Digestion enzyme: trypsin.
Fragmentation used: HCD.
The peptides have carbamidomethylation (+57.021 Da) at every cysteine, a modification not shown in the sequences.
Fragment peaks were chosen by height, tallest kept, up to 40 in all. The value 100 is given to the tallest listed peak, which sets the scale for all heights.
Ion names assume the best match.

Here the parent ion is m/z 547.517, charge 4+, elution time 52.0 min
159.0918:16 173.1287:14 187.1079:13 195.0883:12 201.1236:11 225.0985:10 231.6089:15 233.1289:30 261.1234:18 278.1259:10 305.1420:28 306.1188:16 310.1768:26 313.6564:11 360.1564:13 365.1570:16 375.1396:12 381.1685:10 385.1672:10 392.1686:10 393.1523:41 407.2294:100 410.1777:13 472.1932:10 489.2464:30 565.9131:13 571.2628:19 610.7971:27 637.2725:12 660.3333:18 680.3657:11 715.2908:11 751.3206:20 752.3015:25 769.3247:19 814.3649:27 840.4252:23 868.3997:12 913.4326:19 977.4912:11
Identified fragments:
y2 +YK	310.1768
y3 +P	407.2294
y7	840.4252
y8 +H	977.4912
y8(2+)	489.2464
y10(2+) +GW	610.7971
y11(2+) +V	660.3333
b4	410.1777
b7 +PFD	769.3247
b7(2+)	385.1672
b8 +V	868.3997
b3-NH3	306.1188
b4-H2O	392.1686
b4-NH3	393.1523
b6-NH3	637.2725
b7-H2O	751.3206
b7-NH3	752.3015
int. GH	195.0883
int. HS	225.0985
int. PY-CO	233.1289
int. PY	261.1234
int. PFD	360.1564
int. GWH	381.1685
int. HGNY	472.1932
immonium W	159.0918
Peptide matches: {"QGHSPFDVVGWHGNYVPYK": "very likely"}
Modified residues: none
Chemical formula: C103H139N27O27
Monoisotopic mass: 2186.0334 Da
Intensity explained: 70%
Precursor neutral mass: 2186.039 Da
Residues whose order the peaks leave open: Q1-S4, P5-D7, G10-W11, G13-V16, Y18-K19